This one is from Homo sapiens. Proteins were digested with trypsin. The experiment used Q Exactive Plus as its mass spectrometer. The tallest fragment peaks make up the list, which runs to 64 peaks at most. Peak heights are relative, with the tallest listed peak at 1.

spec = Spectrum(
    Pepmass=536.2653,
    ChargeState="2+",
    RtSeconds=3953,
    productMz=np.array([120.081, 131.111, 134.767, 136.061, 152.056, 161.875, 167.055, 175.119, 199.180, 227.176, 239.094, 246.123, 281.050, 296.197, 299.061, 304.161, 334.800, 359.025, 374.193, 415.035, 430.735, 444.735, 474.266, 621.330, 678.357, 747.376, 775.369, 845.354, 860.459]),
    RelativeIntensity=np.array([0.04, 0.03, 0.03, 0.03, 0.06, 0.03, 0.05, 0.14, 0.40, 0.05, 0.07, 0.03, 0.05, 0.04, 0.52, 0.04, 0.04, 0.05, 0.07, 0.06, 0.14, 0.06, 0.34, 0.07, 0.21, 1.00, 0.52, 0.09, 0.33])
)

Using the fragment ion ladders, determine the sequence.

Given a precursor m/z of 536.2653 and a charge of 2+, the neutral mass equals 1070.516 Da.

The y-ion series, read from the C-terminus, with a start of 19.018 (water plus a proton):
y1 175.119: +156.101 = R
y2 304.161: +129.042 = E
y4 474.266: +170.105 = a gap (could be A + V, or G + L/I, in either order)
y5 621.330: +147.064 = F
y6 678.357: +57.027 = G
y7 845.354: +166.997 = S(+79.97)
From the last y ion to the intact peptide (MH+): 226.17 = maybe L/I + L/I

Together the steps give [226.17 Da]S[+79.9663]GF[170.105 Da]ER, with each open stretch written as its mass.

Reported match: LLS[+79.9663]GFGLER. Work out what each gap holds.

The gap of 226.17 is LL, calculated 226.168.
The gap of 170.105 is GL, calculated 170.106.
Peptide mass: 1070.516 Da (calculated).

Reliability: 99%
Assignments:
120.08: immonium F
175.12: y1
199.18: a2
227.18: b2
296.20: b3-H3PO4
304.16: y2
374.19: y7-H3PO4^2
430.74: y8-H3PO4^2
474.27: y4
621.33: y5
678.36: y6
747.38: y7-H3PO4
845.35: y7
860.46: y8-H3PO4